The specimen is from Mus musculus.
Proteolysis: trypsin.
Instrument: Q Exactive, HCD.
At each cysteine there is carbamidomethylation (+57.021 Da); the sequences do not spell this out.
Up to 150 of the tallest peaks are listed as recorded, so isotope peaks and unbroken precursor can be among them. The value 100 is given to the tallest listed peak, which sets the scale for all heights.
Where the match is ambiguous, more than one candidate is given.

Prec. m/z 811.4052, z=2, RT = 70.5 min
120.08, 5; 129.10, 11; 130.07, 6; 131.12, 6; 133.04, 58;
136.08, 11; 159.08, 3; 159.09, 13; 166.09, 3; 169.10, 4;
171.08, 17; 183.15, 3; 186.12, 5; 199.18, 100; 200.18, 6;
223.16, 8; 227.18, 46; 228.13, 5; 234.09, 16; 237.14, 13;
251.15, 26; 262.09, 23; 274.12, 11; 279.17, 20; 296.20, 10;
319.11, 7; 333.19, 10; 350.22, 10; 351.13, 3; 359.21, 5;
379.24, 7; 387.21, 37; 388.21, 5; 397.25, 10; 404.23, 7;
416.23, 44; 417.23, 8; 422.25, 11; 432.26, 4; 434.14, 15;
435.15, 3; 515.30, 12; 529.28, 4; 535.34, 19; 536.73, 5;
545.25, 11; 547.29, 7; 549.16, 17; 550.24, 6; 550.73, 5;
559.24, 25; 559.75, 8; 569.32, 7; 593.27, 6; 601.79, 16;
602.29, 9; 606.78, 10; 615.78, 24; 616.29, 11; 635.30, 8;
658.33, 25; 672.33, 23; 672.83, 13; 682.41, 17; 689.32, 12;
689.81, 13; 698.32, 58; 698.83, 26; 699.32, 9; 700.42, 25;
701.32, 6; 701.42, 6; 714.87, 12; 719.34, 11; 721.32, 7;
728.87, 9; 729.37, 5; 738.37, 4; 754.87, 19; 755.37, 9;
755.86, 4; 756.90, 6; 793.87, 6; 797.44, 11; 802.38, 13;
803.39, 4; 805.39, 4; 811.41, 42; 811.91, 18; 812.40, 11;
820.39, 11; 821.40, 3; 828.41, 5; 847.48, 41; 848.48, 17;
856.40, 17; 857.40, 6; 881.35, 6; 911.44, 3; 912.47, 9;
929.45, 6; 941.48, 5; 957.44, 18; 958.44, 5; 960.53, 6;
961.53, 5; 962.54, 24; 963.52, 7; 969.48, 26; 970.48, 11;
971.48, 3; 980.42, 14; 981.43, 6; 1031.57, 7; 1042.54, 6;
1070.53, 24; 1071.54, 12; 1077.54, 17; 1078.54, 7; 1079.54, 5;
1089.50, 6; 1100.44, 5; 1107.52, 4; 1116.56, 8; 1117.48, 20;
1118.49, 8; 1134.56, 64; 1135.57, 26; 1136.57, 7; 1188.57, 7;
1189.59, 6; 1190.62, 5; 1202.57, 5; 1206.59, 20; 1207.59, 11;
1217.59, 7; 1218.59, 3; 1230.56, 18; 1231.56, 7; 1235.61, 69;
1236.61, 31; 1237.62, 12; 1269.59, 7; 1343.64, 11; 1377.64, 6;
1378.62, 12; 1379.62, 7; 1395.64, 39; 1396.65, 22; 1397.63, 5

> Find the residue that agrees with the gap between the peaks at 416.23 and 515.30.
They sit 99.07 apart, and that matches valine (V) (residue mass 99.07).

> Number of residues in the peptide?
The peptide is 14 residues long.

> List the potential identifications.
LLCTGDDFGKVHLF
ID confidence: confident

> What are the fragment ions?
120.08 is immonium F; 133.04 is immonium C(cam); 166.09 is y1; 186.12 is int. GK; 199.18 is a2; 200.18 is a2 M+1; 223.16 is int. HL-CO; 227.18 is b2; 234.09 is int. CT-CO; 237.14 is int. VH; 251.15 is int. HL; 262.09 is int. CT; 274.12 is int. LC; 279.17 is y2; 319.11 is int. CTG; 333.19 is int. FGK; 350.22 is int. VHL; 359.21 is a3; 387.21 is b3; 388.21 is b3 M+1; 416.23 is y3; 417.23 is y3 M+1; 422.25 is int. GKVH; 434.14 is int. CTGD; 515.30 is y4; 672.33 is b12^2; 672.83 is b12^2 M+1; 689.32 is y12-H2O^2; 689.81 is y12-NH3^2; 698.32 is y12^2; 698.83 is y12^2 M+1; 699.32 is y12^2 M+2; 700.42 is y6; 701.42 is y6 M+1; 728.87 is b13^2; 729.37 is b13^2 M+1; 754.87 is y13^2; 755.37 is y13^2 M+1; 811.41 is precursor^2; 811.91 is precursor^2 M+1; 847.48 is y7; 848.48 is y7 M+1; 1077.54 is y9; 1078.54 is y9 M+1; 1079.54 is y9 M+2; 1089.50 is b10-H2O; 1107.52 is b10; 1116.56 is y10-H2O; 1134.56 is y10; 1135.57 is y10 M+1; 1136.57 is y10 M+2; 1188.57 is b11-H2O; 1206.59 is b11; 1207.59 is b11 M+1; 1217.59 is y11-H2O; 1218.59 is y11-H2O M+1; 1235.61 is y11; 1236.61 is y11 M+1; 1237.62 is y11 M+2; 1343.64 is b12; 1377.64 is y12-H2O; 1378.62 is y12-NH3; 1379.62 is y12-NH3 M+1; 1395.64 is y12; 1396.65 is y12 M+1

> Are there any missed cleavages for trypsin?
1 (after K10).

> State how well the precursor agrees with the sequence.
The calculated value is m/z 811.4058, and the resulting error is -0.7 ppm.

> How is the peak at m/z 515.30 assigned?
The ion at m/z 515.30 is y4, corresponding to the last 4 residues (VHLF), charge 1+.